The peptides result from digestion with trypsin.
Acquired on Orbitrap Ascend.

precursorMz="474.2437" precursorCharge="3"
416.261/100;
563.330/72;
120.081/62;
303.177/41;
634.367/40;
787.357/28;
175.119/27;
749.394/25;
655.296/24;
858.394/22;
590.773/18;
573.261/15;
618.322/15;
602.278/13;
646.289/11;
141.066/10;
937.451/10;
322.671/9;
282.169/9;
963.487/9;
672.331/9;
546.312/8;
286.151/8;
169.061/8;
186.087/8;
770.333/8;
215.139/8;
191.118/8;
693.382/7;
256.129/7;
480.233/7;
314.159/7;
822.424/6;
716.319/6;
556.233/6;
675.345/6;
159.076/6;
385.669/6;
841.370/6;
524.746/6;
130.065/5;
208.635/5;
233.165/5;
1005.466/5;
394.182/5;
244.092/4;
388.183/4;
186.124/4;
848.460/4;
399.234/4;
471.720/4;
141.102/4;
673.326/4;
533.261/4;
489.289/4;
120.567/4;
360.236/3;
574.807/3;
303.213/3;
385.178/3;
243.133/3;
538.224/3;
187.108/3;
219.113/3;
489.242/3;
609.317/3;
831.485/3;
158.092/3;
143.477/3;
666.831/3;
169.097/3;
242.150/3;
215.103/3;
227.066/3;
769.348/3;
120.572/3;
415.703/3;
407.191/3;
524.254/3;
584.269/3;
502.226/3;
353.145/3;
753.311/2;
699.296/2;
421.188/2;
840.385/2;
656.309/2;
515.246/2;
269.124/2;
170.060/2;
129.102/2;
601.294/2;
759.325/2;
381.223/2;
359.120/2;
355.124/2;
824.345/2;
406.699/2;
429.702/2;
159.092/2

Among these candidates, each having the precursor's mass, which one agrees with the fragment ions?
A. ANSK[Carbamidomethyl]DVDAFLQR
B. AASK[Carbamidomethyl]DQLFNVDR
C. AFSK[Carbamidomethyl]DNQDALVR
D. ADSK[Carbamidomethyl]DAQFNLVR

Best fit: A

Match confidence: very likely
Fragment assignments: {"120.081": "imm. F", "158.092": "a2", "169.061": "b2-NH3", "175.119": "y1", "186.087": "b2", "187.108": "int(DV-CO)", "191.118": "int(AF-CO)", "208.635": "y3 2+", "215.103": "int(DV)", "219.113": "int(AF)", "242.150": "int(LQ)", "282.169": "y4 2+", "286.151": "y2-NH3", "303.177": "y2", "385.178": "b7-H2O 2+", "385.669": "b7-NH3 2+", "388.183": "int(SK[Carbamidomethyl]D)", "394.182": "b7 2+", "399.234": "y3-NH3", "416.261": "y3", "421.188": "b8-NH3 2+", "429.702": "b8 2+", "502.226": "int(NSK[Carbamidomethyl]D)", "515.246": "int(K[Carbamidomethyl]DVD)", "556.233": "b5-NH3", "563.330": "y4", "573.261": "b5", "574.807": "y9 2+", "609.317": "y10-H2O 2+", "618.322": "y10 2+", "634.367": "y5", "666.831": "y11-NH3 2+", "672.331": "b6", "675.345": "y11 2+", "749.394": "y6", "769.348": "b7-H2O", "770.333": "b7-NH3", "787.357": "b7", "840.385": "b8-H2O", "841.370": "b8-NH3", "848.460": "y7", "858.394": "b8", "963.487": "y8", "1005.466": "b9"}